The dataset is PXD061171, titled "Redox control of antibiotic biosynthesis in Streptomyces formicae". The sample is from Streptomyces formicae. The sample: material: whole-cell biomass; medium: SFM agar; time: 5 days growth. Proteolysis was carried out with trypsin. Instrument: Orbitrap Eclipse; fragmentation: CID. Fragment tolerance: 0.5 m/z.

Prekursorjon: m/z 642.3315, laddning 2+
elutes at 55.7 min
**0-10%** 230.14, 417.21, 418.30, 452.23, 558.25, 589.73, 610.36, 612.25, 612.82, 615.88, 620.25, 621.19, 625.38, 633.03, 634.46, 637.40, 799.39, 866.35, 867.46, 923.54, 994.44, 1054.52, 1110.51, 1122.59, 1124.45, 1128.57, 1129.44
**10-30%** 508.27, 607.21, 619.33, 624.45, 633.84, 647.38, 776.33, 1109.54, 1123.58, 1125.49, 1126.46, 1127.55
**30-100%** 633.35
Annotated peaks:
418.30 b_1
508.27 y_4
619.33 a_3
633.35 precursor-H2O^2
637.40 y_5
647.38 b_3
776.33 b_4
866.35 y_7
867.46 y_7 iso1
923.54 b_5
994.44 b_6
1109.54 b_7
1110.51 b_7 iso1
Putative peptide: (tmtpro)-LNDEFADR
Certainty: high, 99%
Modifications: a TMTpro tag on the N-terminus
Calculated monoisotopic mass: 1282.6478 Da
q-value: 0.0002
Taxon: Streptomyces formicae
Observed mass: 1282.648 Da
Order taken from the database: N2-D3